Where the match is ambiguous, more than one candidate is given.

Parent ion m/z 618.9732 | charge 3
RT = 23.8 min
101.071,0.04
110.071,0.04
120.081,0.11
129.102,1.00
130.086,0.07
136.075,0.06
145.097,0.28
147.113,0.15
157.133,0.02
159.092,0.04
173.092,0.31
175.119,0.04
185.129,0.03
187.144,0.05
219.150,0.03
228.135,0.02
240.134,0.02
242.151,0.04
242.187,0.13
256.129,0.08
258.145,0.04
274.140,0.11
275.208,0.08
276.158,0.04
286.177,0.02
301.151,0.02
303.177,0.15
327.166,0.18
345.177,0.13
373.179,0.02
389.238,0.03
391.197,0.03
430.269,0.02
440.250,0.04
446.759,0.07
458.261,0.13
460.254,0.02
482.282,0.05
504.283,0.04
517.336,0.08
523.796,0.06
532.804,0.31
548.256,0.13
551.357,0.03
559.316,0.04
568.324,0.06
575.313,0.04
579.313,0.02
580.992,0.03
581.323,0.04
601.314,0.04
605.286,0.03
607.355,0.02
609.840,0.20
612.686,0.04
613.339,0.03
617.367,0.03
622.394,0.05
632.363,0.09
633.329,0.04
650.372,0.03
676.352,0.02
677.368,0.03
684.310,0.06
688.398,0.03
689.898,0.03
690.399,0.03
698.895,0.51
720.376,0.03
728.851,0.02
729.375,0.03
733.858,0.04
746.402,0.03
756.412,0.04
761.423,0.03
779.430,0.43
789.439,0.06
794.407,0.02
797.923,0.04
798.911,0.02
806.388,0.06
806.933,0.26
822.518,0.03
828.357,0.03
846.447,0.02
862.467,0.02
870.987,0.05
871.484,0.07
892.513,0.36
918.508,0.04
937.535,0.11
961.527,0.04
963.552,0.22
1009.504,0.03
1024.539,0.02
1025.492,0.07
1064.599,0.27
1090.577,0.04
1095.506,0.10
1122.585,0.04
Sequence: GAIFVSANPGLEHEEER
Est. probability: 90%
Lower-ranked matches: none in contention
Modifications: none; Precursor error: +3.8 ppm; Matched intensity: 8%; Source protein: AB hydrolase-1 domain-containing protein (Amuc_1017, B2UQV8); Protein's organism: Akkermansia muciniphila; Observed mass: 1853.898 Da
Labelled peaks:
175.12: y1
828.36: y6
1095.51: y9
548.26: y9(2+)
605.29: y10(2+)
684.31: y12(2+)
733.86: y13(2+)
242.15: b3
575.31: b6
101.07: a2
110.07: imm. H
120.08: imm. F

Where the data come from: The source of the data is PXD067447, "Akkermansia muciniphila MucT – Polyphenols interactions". In terms of species, the sample is from Akkermansia muciniphila ATCC BAA-835. Experimental condition: strain: MucT (ATCC BAA-835); material: cells; medium: basal medium; treatment: vehicle control; time: 21 h. Proteins were subjected to digestion with trypsin. The mass spectrometer used was Orbitrap Exploris 480, with HCD as the fragmentation method.